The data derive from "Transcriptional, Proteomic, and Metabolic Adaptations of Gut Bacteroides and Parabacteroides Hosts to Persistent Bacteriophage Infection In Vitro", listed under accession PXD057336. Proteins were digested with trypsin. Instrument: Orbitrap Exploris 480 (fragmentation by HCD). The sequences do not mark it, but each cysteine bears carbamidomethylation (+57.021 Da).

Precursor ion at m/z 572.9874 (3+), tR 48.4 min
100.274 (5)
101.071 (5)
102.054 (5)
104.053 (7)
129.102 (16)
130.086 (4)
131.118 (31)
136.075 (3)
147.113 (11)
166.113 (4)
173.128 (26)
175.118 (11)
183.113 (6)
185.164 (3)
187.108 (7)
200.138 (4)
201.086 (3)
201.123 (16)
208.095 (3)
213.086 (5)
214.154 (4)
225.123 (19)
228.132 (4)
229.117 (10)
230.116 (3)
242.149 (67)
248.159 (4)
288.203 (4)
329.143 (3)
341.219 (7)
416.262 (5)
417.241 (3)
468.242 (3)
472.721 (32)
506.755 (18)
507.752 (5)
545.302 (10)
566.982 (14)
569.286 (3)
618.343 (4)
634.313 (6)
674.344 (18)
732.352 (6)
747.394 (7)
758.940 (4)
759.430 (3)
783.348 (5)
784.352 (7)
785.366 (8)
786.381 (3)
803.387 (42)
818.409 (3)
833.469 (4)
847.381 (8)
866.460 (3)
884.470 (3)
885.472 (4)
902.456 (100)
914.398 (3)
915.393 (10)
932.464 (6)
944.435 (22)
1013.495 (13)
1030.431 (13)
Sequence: EAVVRESISKADALTK
Estimated probability: 90%
PTMs: none
Monoisotopic mass: 1715.9418 Da
Explained intensity: 12%
Precursor neutral mass: 1715.940 Da
Stretches of unproven order: E1-A2, V3-I8, S9-K10, A11-L14
Fragment matches: 147.113 [y1] | 248.159 [y2] | 618.343 [y6] | 833.469 [y8] | 417.241 [y8(2+)] | 758.940 [y14(2+)] | 201.086 [b2] | 884.470 [b8] | 129.102 [y1-H2O] | 130.086 [y1-NH3] | 866.460 [b8-H2O] | 102.054 [a1] | 566.982 [prec-H2O(3+)] | 885.472 [b8 isotope]
Probable co-eluting peptide: TVPDYTGYTK, 2+, precursor 572.78. Ions: 201.123 [b2] | 468.242 [y4] | 732.352 [y6] | 847.381 [y7] | 944.435 [y8]